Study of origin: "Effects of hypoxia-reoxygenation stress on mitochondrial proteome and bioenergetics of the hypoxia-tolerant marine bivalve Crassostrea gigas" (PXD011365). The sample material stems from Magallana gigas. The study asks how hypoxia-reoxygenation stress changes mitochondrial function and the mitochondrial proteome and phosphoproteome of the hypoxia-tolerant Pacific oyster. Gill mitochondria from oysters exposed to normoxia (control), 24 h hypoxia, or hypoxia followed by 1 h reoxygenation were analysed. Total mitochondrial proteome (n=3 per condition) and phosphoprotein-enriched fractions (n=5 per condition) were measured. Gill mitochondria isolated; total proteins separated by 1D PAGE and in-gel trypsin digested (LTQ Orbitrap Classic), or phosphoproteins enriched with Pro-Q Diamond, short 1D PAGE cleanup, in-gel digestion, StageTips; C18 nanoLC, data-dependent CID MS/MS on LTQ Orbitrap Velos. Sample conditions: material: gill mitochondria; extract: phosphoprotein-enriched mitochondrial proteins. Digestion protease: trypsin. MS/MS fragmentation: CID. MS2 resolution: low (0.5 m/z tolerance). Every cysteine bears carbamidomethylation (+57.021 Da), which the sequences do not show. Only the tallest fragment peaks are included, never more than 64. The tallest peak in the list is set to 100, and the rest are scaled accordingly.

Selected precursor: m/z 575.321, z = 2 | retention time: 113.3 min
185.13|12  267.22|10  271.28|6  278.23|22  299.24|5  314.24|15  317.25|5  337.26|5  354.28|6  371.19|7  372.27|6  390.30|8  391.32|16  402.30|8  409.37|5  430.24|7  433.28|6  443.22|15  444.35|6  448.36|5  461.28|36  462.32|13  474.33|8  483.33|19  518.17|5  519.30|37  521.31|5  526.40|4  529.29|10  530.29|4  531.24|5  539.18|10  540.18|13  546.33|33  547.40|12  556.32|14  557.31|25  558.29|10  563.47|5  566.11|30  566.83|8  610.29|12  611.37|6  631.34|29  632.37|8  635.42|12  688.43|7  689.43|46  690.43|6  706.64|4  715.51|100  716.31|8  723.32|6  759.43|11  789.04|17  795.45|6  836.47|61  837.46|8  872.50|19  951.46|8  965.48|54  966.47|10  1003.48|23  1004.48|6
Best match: ALEFLGGAIMK (confident, 99%)
Modified residues: none
Elemental formula: C53H88N12O14S
Theoretical neutral mass: 1148.6264 Da
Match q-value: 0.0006
Order not shown by the fragments: A1-L2, L5-G6
Peak annotations:
278.23 → y2
391.32 → y3
462.32 → y4
519.30 → y5
689.43 → y7
836.47 → y8
965.48 → y9
483.33 → y9^2+
185.13 → b2
314.24 → b3
461.28 → b4
631.34 → b6
688.43 → b7
759.43 → b8
872.50 → b9
1003.48 → b10
443.22 → b4-H2O
556.32 → b5-H2O
433.28 → a4
566.11 → precursor-H2O^2+
632.37 → b6 iso1
690.43 → y7 iso1
837.46 → y8 iso1
966.47 → y9 iso1
1004.48 → b10 iso1